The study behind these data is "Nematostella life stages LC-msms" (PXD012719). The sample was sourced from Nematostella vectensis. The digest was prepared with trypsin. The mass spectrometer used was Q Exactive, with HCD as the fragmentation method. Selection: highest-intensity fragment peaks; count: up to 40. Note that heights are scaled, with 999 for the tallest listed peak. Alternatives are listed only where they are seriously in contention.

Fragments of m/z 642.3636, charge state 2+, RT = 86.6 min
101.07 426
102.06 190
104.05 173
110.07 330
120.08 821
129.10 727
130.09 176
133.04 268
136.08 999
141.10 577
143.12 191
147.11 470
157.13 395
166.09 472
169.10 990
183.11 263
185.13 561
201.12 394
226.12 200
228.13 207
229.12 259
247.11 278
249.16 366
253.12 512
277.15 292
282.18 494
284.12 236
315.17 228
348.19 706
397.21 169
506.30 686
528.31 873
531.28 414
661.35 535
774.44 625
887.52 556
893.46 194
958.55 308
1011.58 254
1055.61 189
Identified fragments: Imm-E = 102.06, y1-H2O = 129.10, y1-NH3 = 130.09, y1 = 147.11, a2 = 201.12, b2 = 229.12, PAL internal = 282.18, DPA internal = 284.12, b4 = 397.21, y10^2 = 528.31, y6 = 661.35, y7 = 774.44, y8 = 887.52, y9 = 958.55, y10 = 1055.61
Plausible peptides: {"LDPALLTENGIK": "very high"}
Modifications: none
Elemental formula: C57H98N14O19
Cleavages seen: 6 of 11
Protein: ubiquitinyl hydrolase 1 (NEMVEDRAFT_v1g172156, A7SMM5)
Position in protein: 728-739
Precursor neutral mass: 1282.713 Da